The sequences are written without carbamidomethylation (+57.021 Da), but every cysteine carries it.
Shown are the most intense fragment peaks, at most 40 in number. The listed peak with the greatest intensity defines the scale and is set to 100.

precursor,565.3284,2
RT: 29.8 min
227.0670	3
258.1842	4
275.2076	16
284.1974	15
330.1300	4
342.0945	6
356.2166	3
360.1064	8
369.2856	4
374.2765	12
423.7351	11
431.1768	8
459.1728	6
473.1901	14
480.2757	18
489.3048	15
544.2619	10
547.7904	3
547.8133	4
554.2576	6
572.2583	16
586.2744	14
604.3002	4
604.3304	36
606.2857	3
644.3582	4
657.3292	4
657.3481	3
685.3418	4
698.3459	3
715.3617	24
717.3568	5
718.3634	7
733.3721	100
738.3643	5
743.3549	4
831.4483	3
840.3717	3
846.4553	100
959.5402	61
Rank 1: GILIEDDVKK (0.99)
Modified residues: none
Molecular formula: C50H88N12O17
Precursor neutral mass: 1128.642 Da
Residues whose order the peaks leave open: G1-I2
Fragment ions: 258.18: y2-NH3+ | 275.21: y2+ | 284.20: b3+ | 330.13: internal DDV | 342.09: internal EDD-H2O | 356.22: internal LIE | 360.11: internal EDD | 374.28: y3+ | 423.74: y7++ | 459.17: internal EDDV | 473.19: internal IEDD | 480.28: y8++ | 489.30: y4+ | 604.33: y5+ | 715.36: y6-H2O+ | 733.37: y6+ | 738.36: b7-H2O+ | 846.46: y7+ | 959.54: y8+

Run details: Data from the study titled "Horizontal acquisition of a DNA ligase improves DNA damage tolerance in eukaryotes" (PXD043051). Species: Adineta vaga. Sample details: material: whole animal soluble protein extract. Cleaved with trypsin. MS used: timsTOF Pro.